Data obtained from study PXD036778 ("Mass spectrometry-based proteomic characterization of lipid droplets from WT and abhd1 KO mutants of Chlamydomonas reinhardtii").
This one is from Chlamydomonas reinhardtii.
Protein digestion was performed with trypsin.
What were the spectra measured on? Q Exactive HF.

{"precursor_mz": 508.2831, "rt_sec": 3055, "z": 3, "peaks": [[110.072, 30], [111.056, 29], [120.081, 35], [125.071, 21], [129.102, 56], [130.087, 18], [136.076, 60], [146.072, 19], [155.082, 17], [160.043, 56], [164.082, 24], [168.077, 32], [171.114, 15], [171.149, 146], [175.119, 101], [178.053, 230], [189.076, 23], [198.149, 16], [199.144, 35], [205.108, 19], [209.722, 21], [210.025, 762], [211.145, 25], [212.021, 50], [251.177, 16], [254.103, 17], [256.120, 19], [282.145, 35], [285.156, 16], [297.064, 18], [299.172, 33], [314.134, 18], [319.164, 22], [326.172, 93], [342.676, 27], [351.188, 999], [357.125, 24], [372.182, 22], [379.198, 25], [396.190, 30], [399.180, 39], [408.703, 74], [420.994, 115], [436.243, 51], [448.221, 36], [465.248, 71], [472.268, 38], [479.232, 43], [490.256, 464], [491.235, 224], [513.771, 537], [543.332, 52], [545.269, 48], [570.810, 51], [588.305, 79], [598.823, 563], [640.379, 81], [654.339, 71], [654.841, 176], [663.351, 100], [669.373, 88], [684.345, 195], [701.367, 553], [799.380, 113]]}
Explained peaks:
  175.119 y1 +R
  701.367 y6
  351.188 y6^2
  408.703 y7^2 +D
  465.248 y8^2 +I
  513.771 y9^2 +P
  598.823 y11^2 +GL
  199.144 b2 +VV
  684.345 y6-NH3
  342.676 y6-NH3^2
  654.339 y12-NH3^2
  171.149 a2
  155.082 GP internal
  171.114 GL internal
  211.145 LP internal
  285.156 VQG internal
  299.172 QGL internal
  326.172 PID internal
Best hit: VVQGLPIDGPSRER (prob. 99%)
Modified residues: none
Monoisotopic mass: 1521.8263 Da
Share of listed intensity explained: 50%
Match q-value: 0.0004
Observed mass: 1521.827 Da